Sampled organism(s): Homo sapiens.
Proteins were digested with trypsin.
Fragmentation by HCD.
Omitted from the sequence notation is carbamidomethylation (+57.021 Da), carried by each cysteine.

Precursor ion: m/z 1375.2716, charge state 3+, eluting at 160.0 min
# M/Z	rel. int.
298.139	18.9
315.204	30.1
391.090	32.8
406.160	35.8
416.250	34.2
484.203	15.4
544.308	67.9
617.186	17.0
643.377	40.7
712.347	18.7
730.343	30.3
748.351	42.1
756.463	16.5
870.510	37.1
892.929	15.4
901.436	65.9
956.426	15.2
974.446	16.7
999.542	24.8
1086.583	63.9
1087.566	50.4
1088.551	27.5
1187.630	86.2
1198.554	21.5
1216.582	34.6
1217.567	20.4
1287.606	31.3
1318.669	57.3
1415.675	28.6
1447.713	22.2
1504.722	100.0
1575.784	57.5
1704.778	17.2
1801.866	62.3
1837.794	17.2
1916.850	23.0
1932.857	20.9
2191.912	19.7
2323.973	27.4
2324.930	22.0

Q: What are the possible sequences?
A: EFEVKDPELEAQGDDMVCDDPEAGEMTSENLVQTAPK
Probability: 0.99

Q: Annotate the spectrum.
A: 298.139 int PEA, 315.204 y3, 391.090 int CDD, 406.160 b3, 416.250 y4, 484.203 int PEAGE, 544.308 y5, 643.377 y6, 730.343 b6-H2O, 748.351 b6, 756.463 y7, 870.510 y8, 892.929 y17-NH3^2+, 901.436 y17^2+, 956.426 b8-H2O, 974.446 b8, 999.542 y9, 1086.583 y10, 1187.630 y11, 1198.554 b10-H2O, 1216.582 b10, 1287.606 b11, 1318.669 y12, 1415.675 b12, 1447.713 y13, 1504.722 y14, 1575.784 y15, 1801.866 y17, 1932.857 b17

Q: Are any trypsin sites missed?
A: 1 found, after K5.

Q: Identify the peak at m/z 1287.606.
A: m/z 1287.606 corresponds to b11, i.e. the first 11 residues (EFEVKDPELEA), charge 1+.